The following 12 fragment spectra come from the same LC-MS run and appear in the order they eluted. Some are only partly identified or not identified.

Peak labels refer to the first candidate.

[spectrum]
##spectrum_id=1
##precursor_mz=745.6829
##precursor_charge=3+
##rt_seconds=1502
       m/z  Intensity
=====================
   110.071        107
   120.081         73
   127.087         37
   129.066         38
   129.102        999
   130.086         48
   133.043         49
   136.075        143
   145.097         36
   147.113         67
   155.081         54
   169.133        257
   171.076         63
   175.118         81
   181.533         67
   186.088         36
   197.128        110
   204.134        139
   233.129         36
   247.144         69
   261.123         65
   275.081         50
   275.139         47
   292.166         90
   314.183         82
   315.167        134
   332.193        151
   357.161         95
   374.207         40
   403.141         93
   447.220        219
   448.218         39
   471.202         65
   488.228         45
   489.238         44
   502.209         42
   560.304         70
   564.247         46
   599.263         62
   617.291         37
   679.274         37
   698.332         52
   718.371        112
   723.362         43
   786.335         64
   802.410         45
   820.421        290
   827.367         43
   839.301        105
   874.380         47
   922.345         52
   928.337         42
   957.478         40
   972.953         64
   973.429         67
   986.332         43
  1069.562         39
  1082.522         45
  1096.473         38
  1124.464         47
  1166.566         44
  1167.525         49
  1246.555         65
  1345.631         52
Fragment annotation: 110.071 Imm-H | 129.102 y1-H2O | 130.086 y1-NH3 | 133.043 Imm-C(cam) | 136.075 Imm-Y | 147.113 y1 | 204.134 y2 | 275.139 b2-NH3 | 292.166 b2 | 314.183 y3-H2O | 315.167 y3-NH3 | 332.193 y3 | 357.161 int. PVC[Carbamidomethyl] | 374.207 int. PYL | 403.141 int. C[Carbamidomethyl]NQ | 447.220 y4 | 471.202 int. PVC[Carbamidomethyl]N | 489.238 int. PYLN[Deamidated] | 502.209 int. VC[Carbamidomethyl]NQ | 560.304 y5 | 599.263 int. PVC[Carbamidomethyl]NQ | 617.291 int. PYLN[Deamidated]Q | 698.332 int. PVC[Carbamidomethyl]NQV | 723.362 y6 | 820.421 y7 | 874.380 y14^2 | 957.478 y8 | 1246.555 y10 | 1345.631 y11
Peptide call: YKPVC[Carbamidomethyl]NQVEC[Carbamidomethyl]HPYLN[Deamidated]QGK, probability 99%
Modified residues: carbamidomethylation on C5, carbamidomethylation on C10 and deamidation on N15
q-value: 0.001
From protein: Estradiol 17 beta-dehydrogenase 5 (Akr1c6, P70694)
Location: 184-201
Stretches of unproven order: Y1-K2, P3-V4, C5-Q7, E9-C10

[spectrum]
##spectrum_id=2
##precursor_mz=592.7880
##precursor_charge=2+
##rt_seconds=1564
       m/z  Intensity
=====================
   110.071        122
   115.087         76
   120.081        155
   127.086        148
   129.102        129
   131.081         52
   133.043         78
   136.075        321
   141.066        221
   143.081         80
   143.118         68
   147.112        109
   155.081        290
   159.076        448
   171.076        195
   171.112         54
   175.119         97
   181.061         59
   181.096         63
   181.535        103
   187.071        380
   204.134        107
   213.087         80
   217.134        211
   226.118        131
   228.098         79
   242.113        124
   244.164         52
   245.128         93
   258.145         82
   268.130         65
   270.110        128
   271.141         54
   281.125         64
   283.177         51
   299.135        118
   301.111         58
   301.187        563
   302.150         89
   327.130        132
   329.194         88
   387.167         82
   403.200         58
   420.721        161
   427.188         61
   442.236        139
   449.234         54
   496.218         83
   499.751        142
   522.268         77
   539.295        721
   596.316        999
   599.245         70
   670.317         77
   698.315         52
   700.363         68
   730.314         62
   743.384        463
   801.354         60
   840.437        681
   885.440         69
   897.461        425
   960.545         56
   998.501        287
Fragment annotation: 120.081 Imm-F | 127.086 int. GP-CO | 143.081 int. P[Oxidation]G-CO | 155.081 int. GP | 159.076 a2 | 171.076 int. P[Oxidation]G | 175.119 y1 | 187.071 b2 | 217.134 int. PF-CO | 245.128 int. PF | 268.130 int. GPP[Oxidation] | 270.110 b3-H2O | 302.150 int. GPF | 327.130 b4-H2O | 329.194 y3 | 403.200 int. TGPF | 420.721 y8^2 | 442.236 y4 | 449.234 y9^2 | 499.751 y10^2 | 522.268 y5-NH3 | 539.295 y5 | 596.316 y6 | 743.384 y7 | 840.437 y8 | 897.461 y9 | 998.501 y10
Peptide call: GETGPFGPP[Oxidation]GPR, probability 70%

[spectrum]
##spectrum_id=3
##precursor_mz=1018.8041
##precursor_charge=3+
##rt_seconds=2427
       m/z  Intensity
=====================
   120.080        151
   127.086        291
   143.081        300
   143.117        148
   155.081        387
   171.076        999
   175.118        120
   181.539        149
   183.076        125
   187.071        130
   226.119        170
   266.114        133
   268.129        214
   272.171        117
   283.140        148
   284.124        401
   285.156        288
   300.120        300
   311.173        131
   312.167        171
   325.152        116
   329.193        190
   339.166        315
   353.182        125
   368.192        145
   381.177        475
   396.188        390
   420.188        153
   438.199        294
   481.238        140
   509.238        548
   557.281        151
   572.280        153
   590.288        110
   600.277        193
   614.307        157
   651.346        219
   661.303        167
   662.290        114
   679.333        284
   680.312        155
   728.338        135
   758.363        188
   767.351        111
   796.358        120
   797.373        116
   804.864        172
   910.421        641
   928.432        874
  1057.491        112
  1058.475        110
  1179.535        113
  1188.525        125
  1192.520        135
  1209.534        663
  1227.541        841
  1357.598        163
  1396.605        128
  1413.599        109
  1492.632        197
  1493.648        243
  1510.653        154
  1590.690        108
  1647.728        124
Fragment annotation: 120.080 Imm-F | 127.086 int. GP-CO | 143.081 int. P[Oxidation]G-CO | 143.117 a2 | 155.081 int. GP | 171.076 int. P[Oxidation]G | 175.118 y1 | 187.071 int. GE | 226.119 int. PQ | 266.114 int. PGE-H2O | 268.129 int. P[Oxidation]GP | 272.171 y2 | 283.140 int. GPQ | 284.124 int. PGE | 300.120 int. GEP[Oxidation] | 312.167 y3-NH3 | 325.152 int. GPP[Oxidation]G | 329.193 y3 | 339.166 int. PP[Oxidation]GA | 381.177 int. P[Oxidation]GPP[Oxidation] | 396.188 int. P[Oxidation]GAPG | 438.199 int. P[Oxidation]GPP[Oxidation]G | 509.238 int. P[Oxidation]GPP[Oxidation]GA | 557.281 y5 | 590.288 b7-H2O | 614.307 y6 | 651.346 a8 | 679.333 b8 | 758.363 y8 | 797.373 y9-H2O | 910.421 y10-H2O | 928.432 y10 | 1057.491 y11 | 1179.535 y25-H2O^2 | 1188.525 y25^2 | 1209.534 y13-H2O | 1227.541 y13 | 1357.598 y29^2 | 1396.605 y15-NH3 | 1413.599 y15 | 1492.632 y16-H2O | 1493.648 y16-NH3 | 1510.653 y16 | 1590.690 y17-NH3 | 1647.728 y18-NH3
Peptide call: GLP[Oxidation]GPP[Oxidation]GAPGPQGFQGPPGEP[Oxidation]GEP[Oxidation]GGSGPMGPR, probability 35%

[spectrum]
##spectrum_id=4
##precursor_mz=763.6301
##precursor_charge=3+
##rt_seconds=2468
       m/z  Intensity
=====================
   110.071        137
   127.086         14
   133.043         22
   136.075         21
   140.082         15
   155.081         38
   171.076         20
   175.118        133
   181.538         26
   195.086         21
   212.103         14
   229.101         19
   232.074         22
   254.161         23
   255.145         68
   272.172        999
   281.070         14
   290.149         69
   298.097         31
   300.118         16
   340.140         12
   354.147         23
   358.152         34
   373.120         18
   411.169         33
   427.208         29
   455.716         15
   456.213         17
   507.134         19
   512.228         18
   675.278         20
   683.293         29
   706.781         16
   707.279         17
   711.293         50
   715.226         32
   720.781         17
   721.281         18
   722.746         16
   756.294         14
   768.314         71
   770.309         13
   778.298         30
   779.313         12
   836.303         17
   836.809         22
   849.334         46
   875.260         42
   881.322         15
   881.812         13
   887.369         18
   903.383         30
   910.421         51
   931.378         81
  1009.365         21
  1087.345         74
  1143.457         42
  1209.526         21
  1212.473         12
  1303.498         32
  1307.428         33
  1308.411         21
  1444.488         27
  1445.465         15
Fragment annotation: 110.071 Imm-H | 127.086 int. PG-CO | 133.043 Imm-C(cam) | 136.075 Imm-Y | 155.081 int. PG | 175.118 y1 | 195.086 int. HG | 229.101 a2 | 232.074 int. AC[Carbamidomethyl] | 254.161 y2-H2O | 255.145 y2-NH3 | 272.172 y2 | 298.097 int. C[Carbamidomethyl]H | 354.147 b3 | 358.152 int. GYH | 373.120 int. PDC[Carbamidomethyl] | 411.169 b4 | 507.134 int. C[Carbamidomethyl]AC[Carbamidomethyl]D | 512.228 int. PGYHG | 683.293 a6 | 711.293 b6 | 720.781 b12^2 | 721.281 b12^2 iso1 | 756.294 b13^2 | 768.314 b7 | 778.298 y6 | 836.303 b14^2 | 836.809 b14^2 iso1 | 849.334 y7 | 903.383 a8 | 931.378 b8 | 1009.365 b17^2 | 1143.457 b10 | 1303.498 b11
Peptide call: C[Pyro-carbamidomethyl]LPGYHGYPDC[Carbamidomethyl]HAC[Carbamidomethyl]AC[Carbamidomethyl]DPR, probability 70%

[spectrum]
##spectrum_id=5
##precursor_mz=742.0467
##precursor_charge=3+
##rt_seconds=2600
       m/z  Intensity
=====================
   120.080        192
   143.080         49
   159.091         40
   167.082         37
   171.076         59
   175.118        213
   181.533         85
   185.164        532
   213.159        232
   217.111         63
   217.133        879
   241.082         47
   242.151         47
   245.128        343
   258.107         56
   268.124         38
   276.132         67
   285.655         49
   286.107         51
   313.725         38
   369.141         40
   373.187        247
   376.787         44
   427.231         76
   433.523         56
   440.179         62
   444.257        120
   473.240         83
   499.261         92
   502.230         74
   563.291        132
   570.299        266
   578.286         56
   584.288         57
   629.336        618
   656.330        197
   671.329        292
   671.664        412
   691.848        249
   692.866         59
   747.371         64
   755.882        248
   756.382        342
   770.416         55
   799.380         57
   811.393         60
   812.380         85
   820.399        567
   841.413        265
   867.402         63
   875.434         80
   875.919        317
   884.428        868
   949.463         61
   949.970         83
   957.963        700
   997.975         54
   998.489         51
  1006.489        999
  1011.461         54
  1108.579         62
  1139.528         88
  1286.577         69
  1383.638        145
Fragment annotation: 120.080 Imm-F | 159.091 Imm-W | 175.118 y1 | 185.164 a2 | 213.159 b2 | 217.133 int. PF-CO | 245.128 int. PF | 258.107 int. QE | 276.132 int. FQ | 373.187 int. PFQ | 427.231 y4-NH3 | 444.257 y4 | 499.261 y9^2 | 502.230 int. PFQE | 563.291 y10^2 | 629.336 y6 | 656.330 y11^2 | 671.329 y17^3 | 671.664 y17^3 iso1 | 691.848 y12^2 | 747.371 y13-NH3^2 | 755.882 y13^2 | 756.382 y13^2 iso1 | 811.393 y14-H2O^2 | 820.399 y14^2 | 841.413 y8 | 875.919 y15-NH3^2 | 884.428 y15^2 | 957.963 y16^2 | 997.975 y17-NH3^2 | 1006.489 y17^2
Peptide call: IVPFQEQAWQRPDGQPATR, probability 99%
Modified residues: none
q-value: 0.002
From protein: Basement membrane-specific heparan sulfate proteoglycan core protein (Hspg2, Q05793)
Location: 1056-1074
Stretches of unproven order: I1-V2, P12-D13, G14-Q15, P16-T18

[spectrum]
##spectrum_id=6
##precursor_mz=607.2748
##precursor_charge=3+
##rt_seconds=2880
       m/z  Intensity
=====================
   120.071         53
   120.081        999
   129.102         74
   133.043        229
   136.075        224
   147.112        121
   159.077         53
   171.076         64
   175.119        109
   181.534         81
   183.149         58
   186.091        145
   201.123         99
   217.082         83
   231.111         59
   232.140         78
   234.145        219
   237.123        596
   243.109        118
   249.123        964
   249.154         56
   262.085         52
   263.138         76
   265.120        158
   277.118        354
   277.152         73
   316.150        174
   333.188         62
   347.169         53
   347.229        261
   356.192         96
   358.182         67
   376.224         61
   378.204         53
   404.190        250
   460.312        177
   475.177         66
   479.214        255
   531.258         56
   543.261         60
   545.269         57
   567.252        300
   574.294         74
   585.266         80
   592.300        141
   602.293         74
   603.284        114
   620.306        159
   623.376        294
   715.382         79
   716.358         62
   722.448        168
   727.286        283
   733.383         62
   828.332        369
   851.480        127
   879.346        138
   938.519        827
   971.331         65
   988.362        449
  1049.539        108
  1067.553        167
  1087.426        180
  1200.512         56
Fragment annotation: 133.043 Imm-C(cam) | 136.075 Imm-Y | 175.119 y1 | 237.123 a2 | 243.109 int. GNA | 265.120 b2 | 347.169 y3 | 356.192 int. LGNA | 378.204 b3 | 404.190 y4 | 531.258 b5-H2O | 567.252 y5 | 602.293 b6-H2O | 603.284 b6-NH3 | 620.306 b6 | 715.382 b7-H2O | 716.358 b7-NH3 | 727.286 y6 | 733.383 b7 | 828.332 y7 | 971.331 y8-NH3 | 988.362 y8 | 1087.426 y9 | 1200.512 y10
Peptide call: TYLGNALVC[Carbamidomethyl]TC[Carbamidomethyl]YGGS[Formyl]R, probability 85%
Modified residues: carbamidomethylation on C9, carbamidomethylation on C11 and formylation on S15
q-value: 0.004
From protein: Fibronectin (Fn1, P11276)
Location: 69-84
Stretches of unproven order: T1-Y2, G4-A6, G14-S15

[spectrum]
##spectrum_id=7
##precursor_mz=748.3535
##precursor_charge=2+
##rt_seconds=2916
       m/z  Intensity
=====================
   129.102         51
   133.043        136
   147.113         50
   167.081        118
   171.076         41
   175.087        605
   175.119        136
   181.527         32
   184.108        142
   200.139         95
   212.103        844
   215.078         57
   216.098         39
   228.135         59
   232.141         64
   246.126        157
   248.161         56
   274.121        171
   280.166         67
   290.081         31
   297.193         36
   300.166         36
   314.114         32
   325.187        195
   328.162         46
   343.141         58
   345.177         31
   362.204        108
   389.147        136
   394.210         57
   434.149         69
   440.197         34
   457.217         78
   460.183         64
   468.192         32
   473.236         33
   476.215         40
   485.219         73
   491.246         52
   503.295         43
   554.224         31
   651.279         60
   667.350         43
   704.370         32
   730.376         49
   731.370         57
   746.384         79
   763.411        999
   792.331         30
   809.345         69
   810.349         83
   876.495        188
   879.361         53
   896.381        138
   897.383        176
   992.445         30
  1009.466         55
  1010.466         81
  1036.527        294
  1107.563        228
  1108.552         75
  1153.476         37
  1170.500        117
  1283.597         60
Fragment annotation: 133.043 Imm-C(cam) | 175.119 y1 | 389.147 b3 | 434.149 int. W[Oxidation]AC[Carbamidomethyl] | 460.183 b4 | 476.215 int. PYSQ | 503.295 y4 | 746.384 y6-NH3 | 763.411 y6 | 876.495 y7 | 1036.527 y8 | 1107.563 y9
Peptide call: GEW[Oxidation]AC[Carbamidomethyl]IPYSQLR, probability 70%

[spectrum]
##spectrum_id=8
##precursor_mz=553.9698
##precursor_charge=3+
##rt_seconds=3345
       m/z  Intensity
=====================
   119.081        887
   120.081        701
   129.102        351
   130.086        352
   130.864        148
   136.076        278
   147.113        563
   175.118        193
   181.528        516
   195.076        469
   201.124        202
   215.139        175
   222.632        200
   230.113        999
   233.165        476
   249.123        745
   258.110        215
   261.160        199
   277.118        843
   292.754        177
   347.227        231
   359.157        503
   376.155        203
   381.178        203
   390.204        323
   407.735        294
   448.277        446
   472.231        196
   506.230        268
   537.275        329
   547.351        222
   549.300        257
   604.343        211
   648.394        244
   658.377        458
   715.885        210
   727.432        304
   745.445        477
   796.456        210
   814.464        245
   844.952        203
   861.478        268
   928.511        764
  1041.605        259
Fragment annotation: 120.081 Imm-F | 129.102 y1-H2O | 130.086 y1-NH3 | 147.113 y1 | 201.124 int. TV | 230.113 b2 | 233.165 int. FI-CO | 249.123 int. EF-CO | 258.110 int. QE | 261.160 int. FI | 277.118 int. EF | 347.227 y3 | 359.157 b3 | 390.204 int. EFI | 407.735 y8^2 | 448.277 y4 | 506.230 b4 | 547.351 y5 | 648.394 y6 | 715.885 y13^2 | 727.432 y7-H2O | 745.445 y7 | 796.456 y8-H2O | 814.464 y8 | 928.511 y9 | 1041.605 y10
Peptide call: TQEFILNS[Dehydrated]PTVTSIK, probability 90%
Modified residues: dehydration on S8
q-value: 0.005
Stretches of unproven order: T1-Q2, S13-I14

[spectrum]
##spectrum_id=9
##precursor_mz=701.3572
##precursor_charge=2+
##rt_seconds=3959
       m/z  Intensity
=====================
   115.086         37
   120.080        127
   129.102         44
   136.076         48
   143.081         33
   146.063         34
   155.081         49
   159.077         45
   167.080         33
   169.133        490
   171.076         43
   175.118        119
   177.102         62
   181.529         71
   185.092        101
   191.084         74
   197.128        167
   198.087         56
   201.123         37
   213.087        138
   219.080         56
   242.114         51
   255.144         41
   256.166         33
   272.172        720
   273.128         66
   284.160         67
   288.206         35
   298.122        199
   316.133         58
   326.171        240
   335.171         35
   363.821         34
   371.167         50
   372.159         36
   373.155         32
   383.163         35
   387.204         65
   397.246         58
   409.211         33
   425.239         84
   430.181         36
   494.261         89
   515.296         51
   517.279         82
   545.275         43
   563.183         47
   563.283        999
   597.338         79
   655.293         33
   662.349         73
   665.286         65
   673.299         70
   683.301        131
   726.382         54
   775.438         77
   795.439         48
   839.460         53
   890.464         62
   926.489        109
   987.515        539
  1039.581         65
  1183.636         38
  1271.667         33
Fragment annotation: 120.080 Imm-F | 129.102 y1-H2O | 191.084 a2 | 219.080 b2 | 284.160 int. SPV | 298.122 b3-H2O | 316.133 b3 | 326.171 int. PDL | 409.211 y3 | 425.239 int. VPDL | 494.261 y9^2 | 545.275 y5-H2O | 563.283 y5 | 662.349 y6 | 775.438 y7 | 890.464 y8 | 987.515 y9 | 1183.636 y11
Peptide call: MSPVPDLVPGS[Formyl]FK, probability 85%
Modified residues: formylation on S11
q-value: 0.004
Stretches of unproven order: M1-S2, P9-G10, S11-K13

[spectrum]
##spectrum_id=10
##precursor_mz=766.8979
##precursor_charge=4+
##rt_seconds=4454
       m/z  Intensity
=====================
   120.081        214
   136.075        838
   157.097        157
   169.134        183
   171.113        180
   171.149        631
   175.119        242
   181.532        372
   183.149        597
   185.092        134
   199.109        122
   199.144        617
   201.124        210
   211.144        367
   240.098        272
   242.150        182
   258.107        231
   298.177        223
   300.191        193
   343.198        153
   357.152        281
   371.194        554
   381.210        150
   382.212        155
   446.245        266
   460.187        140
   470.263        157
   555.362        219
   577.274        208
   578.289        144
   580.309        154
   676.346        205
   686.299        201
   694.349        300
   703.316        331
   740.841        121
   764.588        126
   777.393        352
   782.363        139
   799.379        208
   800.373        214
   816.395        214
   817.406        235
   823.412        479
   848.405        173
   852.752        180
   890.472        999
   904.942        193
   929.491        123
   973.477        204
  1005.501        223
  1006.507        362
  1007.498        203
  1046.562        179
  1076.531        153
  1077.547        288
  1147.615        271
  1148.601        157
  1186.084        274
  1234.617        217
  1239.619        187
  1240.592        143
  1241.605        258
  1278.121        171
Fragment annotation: 171.149 a2 | 175.119 y1 | 199.144 b2 | 298.177 int. VTP | 300.191 b3 | 577.274 y4 | 676.346 y5 | 777.393 y6 | 823.412 y22^3 | 848.405 y15^2 | 890.472 y7 | 904.942 y16^2 | 973.477 y17^2 | 1046.562 y9 | 1147.615 y10 | 1186.084 y21^2 | 1234.617 y22^2 | 1278.121 y23^2
Peptide call: VVTPLSPPTNLHLEANPDTGVLTVSWER with a sodium ion in place of a proton (+21.982 Da); the site is not settled, probability 90%
From protein: Fibronectin (Fn1, P11276)
Location: 1169-1196

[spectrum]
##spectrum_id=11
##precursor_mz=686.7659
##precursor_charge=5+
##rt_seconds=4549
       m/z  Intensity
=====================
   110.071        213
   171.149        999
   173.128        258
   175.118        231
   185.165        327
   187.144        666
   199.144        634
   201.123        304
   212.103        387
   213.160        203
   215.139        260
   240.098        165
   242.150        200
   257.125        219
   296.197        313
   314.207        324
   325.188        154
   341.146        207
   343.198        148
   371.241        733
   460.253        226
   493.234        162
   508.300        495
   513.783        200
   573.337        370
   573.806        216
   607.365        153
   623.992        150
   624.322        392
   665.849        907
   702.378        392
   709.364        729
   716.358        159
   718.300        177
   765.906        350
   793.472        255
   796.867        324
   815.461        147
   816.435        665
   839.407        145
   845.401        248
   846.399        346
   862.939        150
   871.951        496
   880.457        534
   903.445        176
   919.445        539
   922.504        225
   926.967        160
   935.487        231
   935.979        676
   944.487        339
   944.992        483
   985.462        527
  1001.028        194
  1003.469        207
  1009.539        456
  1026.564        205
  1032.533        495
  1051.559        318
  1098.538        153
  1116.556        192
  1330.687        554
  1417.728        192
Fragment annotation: 110.071 Imm-H | 171.149 a2 | 173.128 int. SI-CO | 175.118 y1 | 185.165 int. LV-CO | 187.144 int. TI-CO | 199.144 b2 | 201.123 int. SI | 213.160 int. LV | 215.139 int. TI | 242.150 int. IQ | 257.125 int. QQ | 296.197 int. SIL-H2O | 314.207 int. SIL | 325.188 b4-H2O | 343.198 b4 | 371.241 y3 | 508.300 y4 | 573.806 y10^2 | 607.365 y5 | 665.849 y12^2 | 709.364 y13^2 | 716.358 b8 | 765.906 y14^2 | 793.472 y7 | 816.435 y15^2 | 845.401 b9 | 871.951 y16-NH3^2 | 880.457 y16^2 | 922.504 y8 | 935.487 y17-H2O^2 | 935.979 y17-NH3^2 | 944.487 y17^2 | 944.992 y17^2 iso1 | 985.462 b11-H2O | 1001.028 y18^2 | 1003.469 b11 | 1009.539 y9 | 1051.559 y19^2 | 1098.538 b12-H2O | 1116.556 b12 | 1330.687 y12 | 1417.728 y13
Peptide call: VVSGSGTQEASILVTIQQTLSPSHSQ[Deamidated]SVVHPVR, probability 98%
Modified residues: deamidation on Q26
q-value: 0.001
From protein: Basement membrane-specific heparan sulfate proteoglycan core protein (Hspg2, E9PZ16)
Location: 2503-2535
Stretches of unproven order: S3-G4, S5-Q8, A10-S11, L13-V14, P22-S23, S27-V28, P31-V32

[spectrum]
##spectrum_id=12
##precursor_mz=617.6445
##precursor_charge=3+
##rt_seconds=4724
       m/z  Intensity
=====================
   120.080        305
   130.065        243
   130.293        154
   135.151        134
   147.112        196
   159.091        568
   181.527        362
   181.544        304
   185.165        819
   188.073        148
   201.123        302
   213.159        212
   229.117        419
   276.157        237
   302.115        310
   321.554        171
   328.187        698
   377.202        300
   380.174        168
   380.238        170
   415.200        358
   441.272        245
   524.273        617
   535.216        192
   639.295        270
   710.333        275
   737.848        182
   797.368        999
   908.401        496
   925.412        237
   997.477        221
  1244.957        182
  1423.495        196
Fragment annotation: 120.080 Imm-F | 147.112 y1 | 159.091 Imm-W | 185.165 a2 | 201.123 int. ID-CO | 213.159 b2 | 229.117 int. ID | 276.157 y2 | 302.115 int. WD | 328.187 b3 | 377.202 y3 | 415.200 int. DLW | 441.272 b4 | 524.273 y4 | 639.295 y5 | 710.333 y6 | 797.368 y7 | 908.401 y8-NH3 | 925.412 y8
Peptide call: VIDLWDLAQSAN[Deamidated]FTEK, probability 99%
Modified residues: deamidation on N12
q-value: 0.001
From protein: Alpha-2-macroglobulin receptor-associated protein (Lrpap1, P55302)
Location: 260-275
Stretches of unproven order: V1-I2, W5-A8

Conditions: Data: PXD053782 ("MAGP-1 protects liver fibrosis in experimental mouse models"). Source organism: Mus musculus. Conditions of this sample: material: liver extracellular matrix scaffold; genotype: wild type (Mfap2+/+ littermate); treatment: carbon tetrachloride (CCl4) injection; time: 8 weeks of CCl4; extract: decellularized insoluble matrix, in-solution digest. Digestion enzyme: trypsin. The measurements used LTQ Orbitrap Elite as the mass spectrometer and HCD for fragmentation.